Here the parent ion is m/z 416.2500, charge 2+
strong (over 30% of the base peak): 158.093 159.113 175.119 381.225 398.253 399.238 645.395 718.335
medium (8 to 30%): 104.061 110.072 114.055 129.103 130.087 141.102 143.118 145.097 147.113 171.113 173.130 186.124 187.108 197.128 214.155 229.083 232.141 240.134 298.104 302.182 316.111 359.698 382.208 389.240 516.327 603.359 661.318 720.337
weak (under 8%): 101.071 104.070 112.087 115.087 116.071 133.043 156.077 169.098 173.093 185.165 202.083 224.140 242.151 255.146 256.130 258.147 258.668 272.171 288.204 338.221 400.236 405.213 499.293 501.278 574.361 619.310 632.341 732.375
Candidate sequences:
1) SVAK[+57.0215]LEK (0.85)
Mods: carbamidomethylation on K4
Elemental formula: C36H66N10O12
Theoretical neutral mass: 830.4862 Da
Explained intensity: 26%
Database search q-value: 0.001
Stretches of unproven order: S1-V2, L5-E6
Fragment ions: 147.113 -> y1 +K, 389.240 -> y3 +LE, 574.361 -> y4 +K[+57.0215], 645.395 -> y5 +A, 187.108 -> b2 +SV, 258.147 -> b3 +A, 129.103 -> y1-H2O, 130.087 -> y1-NH3, 169.098 -> b2-H2O, 240.134 -> b3-H2O, 159.113 -> a2, 499.293 -> internal AK[+57.0215]LE

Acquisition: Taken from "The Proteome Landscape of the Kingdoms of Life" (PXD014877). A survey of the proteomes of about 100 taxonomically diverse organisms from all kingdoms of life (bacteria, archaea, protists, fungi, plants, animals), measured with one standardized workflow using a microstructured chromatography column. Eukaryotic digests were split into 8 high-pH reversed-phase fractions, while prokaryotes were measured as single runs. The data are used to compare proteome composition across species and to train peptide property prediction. The digestion used trypsin. Setup: Q Exactive, HCD.